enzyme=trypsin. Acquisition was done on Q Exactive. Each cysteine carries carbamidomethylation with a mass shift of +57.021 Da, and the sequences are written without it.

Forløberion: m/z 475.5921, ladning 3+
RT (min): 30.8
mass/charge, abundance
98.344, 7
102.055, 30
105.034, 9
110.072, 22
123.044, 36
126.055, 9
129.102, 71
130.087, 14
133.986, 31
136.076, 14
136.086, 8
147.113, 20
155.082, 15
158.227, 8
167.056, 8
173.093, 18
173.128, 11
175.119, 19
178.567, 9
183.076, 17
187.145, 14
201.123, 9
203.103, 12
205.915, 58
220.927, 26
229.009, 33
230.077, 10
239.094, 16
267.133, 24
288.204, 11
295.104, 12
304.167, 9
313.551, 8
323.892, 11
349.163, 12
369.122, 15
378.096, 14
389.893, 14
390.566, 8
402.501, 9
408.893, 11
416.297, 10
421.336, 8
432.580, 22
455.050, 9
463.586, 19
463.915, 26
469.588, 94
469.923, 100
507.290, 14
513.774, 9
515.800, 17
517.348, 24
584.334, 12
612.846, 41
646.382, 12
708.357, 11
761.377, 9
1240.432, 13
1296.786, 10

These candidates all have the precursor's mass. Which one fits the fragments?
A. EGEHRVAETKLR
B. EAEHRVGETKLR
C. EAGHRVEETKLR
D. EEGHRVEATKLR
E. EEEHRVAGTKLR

C, i.e. EAGHRVEETKLR. How many b and y ions does each candidate match? 5 for A, 6 for B, 8 for C, 4 for D and 4 for E.

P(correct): 99%
Assignments:
a1	102.06
immonium H	110.07
a2	173.09
y1	175.12
b2-H2O	183.08
b5-H2O++	267.13
y2	288.20
y9+++	389.89
y3	416.30
y11+++	432.58
parent-H2O+++	469.59
parent-NH3+++	469.92
y8-NH3++	507.29
y8++	515.80
y4	517.35
y9++	584.33
y10++	612.85
y5	646.38
b7-H2O	761.38